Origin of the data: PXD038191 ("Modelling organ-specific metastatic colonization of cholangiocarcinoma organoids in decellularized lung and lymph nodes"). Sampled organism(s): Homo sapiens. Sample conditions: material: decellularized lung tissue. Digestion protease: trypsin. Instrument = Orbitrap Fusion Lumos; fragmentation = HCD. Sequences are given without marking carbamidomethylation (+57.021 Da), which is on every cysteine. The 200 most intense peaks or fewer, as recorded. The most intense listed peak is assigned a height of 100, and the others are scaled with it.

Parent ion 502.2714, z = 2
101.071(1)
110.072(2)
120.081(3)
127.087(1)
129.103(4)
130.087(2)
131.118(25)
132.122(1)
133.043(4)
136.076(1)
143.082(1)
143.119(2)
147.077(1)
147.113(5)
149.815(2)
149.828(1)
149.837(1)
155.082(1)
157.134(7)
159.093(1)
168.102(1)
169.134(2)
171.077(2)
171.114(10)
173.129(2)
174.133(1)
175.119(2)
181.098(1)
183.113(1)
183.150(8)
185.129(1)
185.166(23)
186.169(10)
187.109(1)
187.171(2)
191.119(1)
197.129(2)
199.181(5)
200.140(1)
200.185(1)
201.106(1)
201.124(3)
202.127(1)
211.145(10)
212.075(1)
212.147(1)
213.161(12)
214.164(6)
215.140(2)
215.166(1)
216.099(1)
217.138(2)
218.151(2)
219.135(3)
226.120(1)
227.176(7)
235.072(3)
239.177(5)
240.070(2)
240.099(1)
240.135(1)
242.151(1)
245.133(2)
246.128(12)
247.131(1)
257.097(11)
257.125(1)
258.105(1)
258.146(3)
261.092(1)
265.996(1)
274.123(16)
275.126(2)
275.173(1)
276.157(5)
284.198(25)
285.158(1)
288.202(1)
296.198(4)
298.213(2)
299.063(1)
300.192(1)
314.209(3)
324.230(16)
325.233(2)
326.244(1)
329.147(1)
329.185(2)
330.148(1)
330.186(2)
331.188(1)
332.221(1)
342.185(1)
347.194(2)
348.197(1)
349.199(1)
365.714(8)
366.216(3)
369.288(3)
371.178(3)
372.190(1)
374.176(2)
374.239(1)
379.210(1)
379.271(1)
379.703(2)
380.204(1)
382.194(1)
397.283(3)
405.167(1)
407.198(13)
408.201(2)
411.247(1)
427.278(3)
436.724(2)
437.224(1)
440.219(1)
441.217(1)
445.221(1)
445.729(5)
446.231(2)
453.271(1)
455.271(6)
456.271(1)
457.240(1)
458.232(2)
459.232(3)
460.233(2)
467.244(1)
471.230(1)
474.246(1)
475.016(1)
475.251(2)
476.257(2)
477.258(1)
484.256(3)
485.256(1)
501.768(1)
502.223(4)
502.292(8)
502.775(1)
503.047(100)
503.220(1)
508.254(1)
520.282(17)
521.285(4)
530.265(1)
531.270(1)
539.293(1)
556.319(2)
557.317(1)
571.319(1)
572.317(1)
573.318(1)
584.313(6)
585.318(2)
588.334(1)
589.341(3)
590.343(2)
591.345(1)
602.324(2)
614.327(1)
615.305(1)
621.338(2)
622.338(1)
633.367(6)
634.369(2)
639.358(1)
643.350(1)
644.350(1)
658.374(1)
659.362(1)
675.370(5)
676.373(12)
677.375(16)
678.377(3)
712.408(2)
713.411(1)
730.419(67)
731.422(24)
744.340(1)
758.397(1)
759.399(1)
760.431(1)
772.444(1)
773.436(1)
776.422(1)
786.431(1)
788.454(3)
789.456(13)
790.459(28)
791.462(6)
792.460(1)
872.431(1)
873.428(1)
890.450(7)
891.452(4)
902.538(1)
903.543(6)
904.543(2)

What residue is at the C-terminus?
K, lysine.

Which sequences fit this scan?
1. ICPILMEK	99%

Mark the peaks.
129.103 is y1-18, 130.087 is y1-17, 133.043 is immonium C(cam), 147.113 is y1, 246.128 is a2, 247.131 is a2+i, 258.146 is y2-18, 274.123 is b2, 275.126 is b2+i, 276.157 is y2, 324.230 is int. PIL, 325.233 is int. PIL+i, 365.714 is y6^2, 366.216 is y6^2+i, 371.178 is b3, 374.176 is int. LME, 407.198 is y3, 408.201 is y3+i, 436.724 is y7-18^2, 437.224 is y7-18^2+i, 445.729 is y7^2, 446.231 is y7^2+i, 455.271 is int. PILM, 456.271 is int. PILM+i, 484.256 is b4, 485.256 is b4+i, 520.282 is y4, 521.285 is y4+i, 584.313 is int. PILME, 585.318 is int. PILME+i, 633.367 is y5, 634.369 is y5+i, 712.408 is y6-18, 713.411 is y6-18+i, 730.419 is y6, 731.422 is y6+i, 873.428 is y7-17, 890.450 is y7, 891.452 is y7+i

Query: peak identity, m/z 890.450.
The peak at m/z 890.450 comes from y7, that is, the last 7 residues (CPILMEK), charge 1+.

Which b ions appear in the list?
b2, b3 and b4.

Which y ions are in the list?
y1, y2, y3, y4, y5, y6 and y7.

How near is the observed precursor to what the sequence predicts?
The computed m/z is 502.2694; the error is therefore +4.0 ppm.